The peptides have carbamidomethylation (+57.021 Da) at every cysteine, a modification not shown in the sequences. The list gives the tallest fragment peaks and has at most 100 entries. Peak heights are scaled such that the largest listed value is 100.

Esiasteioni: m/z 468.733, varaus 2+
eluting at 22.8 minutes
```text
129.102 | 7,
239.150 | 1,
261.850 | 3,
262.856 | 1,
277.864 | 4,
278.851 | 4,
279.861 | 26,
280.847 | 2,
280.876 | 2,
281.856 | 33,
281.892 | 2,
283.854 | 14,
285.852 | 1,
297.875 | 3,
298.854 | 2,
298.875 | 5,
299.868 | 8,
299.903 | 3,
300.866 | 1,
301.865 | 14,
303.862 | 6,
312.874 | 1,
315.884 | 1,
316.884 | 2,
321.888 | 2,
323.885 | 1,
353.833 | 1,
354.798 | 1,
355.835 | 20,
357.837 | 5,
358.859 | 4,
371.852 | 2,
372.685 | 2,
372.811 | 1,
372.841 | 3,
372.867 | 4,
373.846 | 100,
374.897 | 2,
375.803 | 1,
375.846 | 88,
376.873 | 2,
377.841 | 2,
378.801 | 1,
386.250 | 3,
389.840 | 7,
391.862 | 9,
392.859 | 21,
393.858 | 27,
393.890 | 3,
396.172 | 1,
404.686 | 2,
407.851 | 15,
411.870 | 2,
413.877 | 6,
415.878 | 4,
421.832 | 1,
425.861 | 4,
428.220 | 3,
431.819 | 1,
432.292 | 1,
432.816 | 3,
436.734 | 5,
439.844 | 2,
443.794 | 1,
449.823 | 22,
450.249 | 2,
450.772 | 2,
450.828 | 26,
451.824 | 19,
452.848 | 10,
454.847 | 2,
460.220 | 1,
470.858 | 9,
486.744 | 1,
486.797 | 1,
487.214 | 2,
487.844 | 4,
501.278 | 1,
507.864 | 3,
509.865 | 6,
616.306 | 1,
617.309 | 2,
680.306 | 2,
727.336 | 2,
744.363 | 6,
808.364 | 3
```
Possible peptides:
1. KQDDM[Oxidation]RK | likely
Labelled peaks: 129.102 [y1-H2O] | 239.150 [b2-H2O] | 372.685 [y6-CH4SO++] | 386.250 [y3-CH4SO] | 396.172 [y6-NH3++] | 404.686 [y6++] | 436.734 [parent-CH4SO++] | 450.249 [y3] | 460.220 [parent-NH3++] | 487.214 [b4] | 501.278 [y4-CH4SO] | 616.306 [y5-CH4SO] | 680.306 [y5] | 744.363 [y6-CH4SO] | 808.364 [y6]

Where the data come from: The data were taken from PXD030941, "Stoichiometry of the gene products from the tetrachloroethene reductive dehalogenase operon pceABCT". The sample originates from Dehalobacter restrictus. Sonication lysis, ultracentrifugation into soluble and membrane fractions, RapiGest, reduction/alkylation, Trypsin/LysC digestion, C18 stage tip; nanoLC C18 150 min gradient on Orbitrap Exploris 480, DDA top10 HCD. For digestion, trypsin was used. Instrument: Orbitrap Exploris 480 (fragmentation by HCD).